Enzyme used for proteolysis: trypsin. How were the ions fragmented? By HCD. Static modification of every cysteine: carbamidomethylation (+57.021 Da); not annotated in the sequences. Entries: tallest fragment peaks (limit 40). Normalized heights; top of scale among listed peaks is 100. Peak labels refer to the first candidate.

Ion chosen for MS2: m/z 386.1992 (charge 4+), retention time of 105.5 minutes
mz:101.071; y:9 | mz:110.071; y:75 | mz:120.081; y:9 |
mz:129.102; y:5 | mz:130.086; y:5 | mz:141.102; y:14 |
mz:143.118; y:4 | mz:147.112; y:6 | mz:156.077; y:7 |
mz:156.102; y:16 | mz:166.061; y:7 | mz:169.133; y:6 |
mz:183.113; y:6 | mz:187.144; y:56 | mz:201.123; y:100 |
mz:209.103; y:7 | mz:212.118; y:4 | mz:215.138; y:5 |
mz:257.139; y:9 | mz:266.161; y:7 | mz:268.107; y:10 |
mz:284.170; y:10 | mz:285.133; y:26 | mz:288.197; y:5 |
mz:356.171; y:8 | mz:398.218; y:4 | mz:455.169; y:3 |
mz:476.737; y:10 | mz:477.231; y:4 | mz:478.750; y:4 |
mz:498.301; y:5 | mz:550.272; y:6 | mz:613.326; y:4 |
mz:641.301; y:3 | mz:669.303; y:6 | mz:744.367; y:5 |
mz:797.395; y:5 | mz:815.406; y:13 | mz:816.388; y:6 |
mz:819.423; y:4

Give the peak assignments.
{"immonium H": 110.071, "immonium F": 120.081, "y1-18": 129.102, "y1-17": 130.086, "y1": 147.112, "int(IT-28)": 187.144, "a2": 201.123, "int(HA)": 209.103, "int(IT)": 215.138, "int(FH-28)": 257.139, "y2-18": 266.161, "y2": 284.170, "int(FH)": 285.133, "int(FHA)": 356.171, "int(LFH)": 398.218, "int(HAMD)": 455.169, "y8^2": 476.737, "y4": 498.301, "y9^2": 550.272, "y5": 613.326, "y6": 744.367, "y7-18": 797.395, "y7": 815.406}

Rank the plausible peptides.
- DITLFHAMDTLHK (secure)

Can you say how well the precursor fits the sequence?
Error -2.0 ppm vs. calculated m/z 386.2000.

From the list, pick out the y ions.
y1, y2, y4, y5, y6, y7, y8 and y9.

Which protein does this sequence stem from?
Metastasis-associated protein MTA1 (MTA1, Q13330), residues 248 to 260.

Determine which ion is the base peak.
The peak at m/z 201.123 belongs to a2, i.e. the first 2 residues (DI), charge 1+, minus CO.